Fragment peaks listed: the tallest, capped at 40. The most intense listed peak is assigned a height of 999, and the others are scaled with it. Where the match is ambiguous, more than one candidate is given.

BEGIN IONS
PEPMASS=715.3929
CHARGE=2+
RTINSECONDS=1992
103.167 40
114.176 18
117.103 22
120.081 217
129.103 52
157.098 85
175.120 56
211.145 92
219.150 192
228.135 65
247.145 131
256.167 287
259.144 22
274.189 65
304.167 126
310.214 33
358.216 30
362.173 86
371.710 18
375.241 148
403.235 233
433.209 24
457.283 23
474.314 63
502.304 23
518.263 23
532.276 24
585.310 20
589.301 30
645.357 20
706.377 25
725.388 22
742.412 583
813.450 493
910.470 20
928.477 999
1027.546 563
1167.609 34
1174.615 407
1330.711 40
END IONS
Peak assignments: F immonium at 120.081, a2 at 129.103, b2 at 157.098, y1 at 175.120, internal PL at 211.145, internal VF-CO at 219.150, internal VF at 247.145, b3 at 256.167, y2 at 274.189, internal GVF at 304.167, internal FVD at 362.173, y6++ at 371.710, a4 at 375.241, b4 at 403.235, internal FVDA at 433.209, b5 at 502.304, y4 at 532.276, y5 at 645.357, y6-NH3 at 725.388, y6 at 742.412, y7 at 813.450, y8-H2O at 910.470, y8 at 928.477, b10 at 1027.546, y10 at 1174.615, y12 at 1330.711
Ranking:
1. VGVFVDAPLEEVR (confidence 99%)
Molecular formula: C65H104N16O20
Measured neutral mass: 1428.771 Da

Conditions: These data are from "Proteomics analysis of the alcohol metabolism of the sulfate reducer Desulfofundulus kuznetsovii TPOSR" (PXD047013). Taxon: Desulfofundulus sp. TPOSR. Conditions of this sample: strain: TPOSR (DSM 110707); genome: GCF_011393055.1; material: cells; treatment: lactate (20 mM) as electron donor; time: mid-exponential phase. The digest was prepared with trypsin. Instrument used: Orbitrap Exploris 480. Fragmentation used: HCD.